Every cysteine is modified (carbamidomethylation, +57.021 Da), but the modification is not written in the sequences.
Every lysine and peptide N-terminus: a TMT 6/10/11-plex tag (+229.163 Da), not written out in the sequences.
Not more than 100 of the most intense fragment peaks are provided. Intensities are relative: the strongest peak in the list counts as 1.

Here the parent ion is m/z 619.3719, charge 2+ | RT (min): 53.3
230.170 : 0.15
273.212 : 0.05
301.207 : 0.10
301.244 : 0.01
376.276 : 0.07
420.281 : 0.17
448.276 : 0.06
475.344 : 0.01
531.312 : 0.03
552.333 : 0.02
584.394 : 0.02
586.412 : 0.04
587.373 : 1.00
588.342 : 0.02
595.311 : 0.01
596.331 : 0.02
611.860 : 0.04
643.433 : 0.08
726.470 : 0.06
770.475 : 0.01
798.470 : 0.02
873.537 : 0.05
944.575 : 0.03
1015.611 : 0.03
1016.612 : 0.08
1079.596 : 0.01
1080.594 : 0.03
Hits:
* AFM[Oxidation]GPLK: 99%
Modified residues: oxidation on M3
Elemental formula: C52[13C]8H98N10[15N]2O13S
Monoisotopic mass: 1236.7306 Da
Matched intensity: 85%
Backbone bonds with an ion: 5 of 6
Annotated peaks:
ion	m/z
y1	376.276
y3	586.412
y4	643.433
b1	301.207
b2	448.276
b3	595.311
y5-CH4SO	726.470
y6-CH4SO	873.537
b3-CH4SO	531.312
b6-CH4SO	798.470
a1	273.212
a2	420.281
prec-CH4SO^2	587.373
intact tag	230.170

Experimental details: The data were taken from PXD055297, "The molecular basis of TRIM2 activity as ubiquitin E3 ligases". Organisms in this study: Homo sapiens and Mus musculus. The sample: method: TMT isobaric labelling, high pH reversed-phase fractionation, nanoLC-MS/MS DDA; fraction: fraction 7. Proteolysis: trypsin. The data were collected using HCD fragmentation.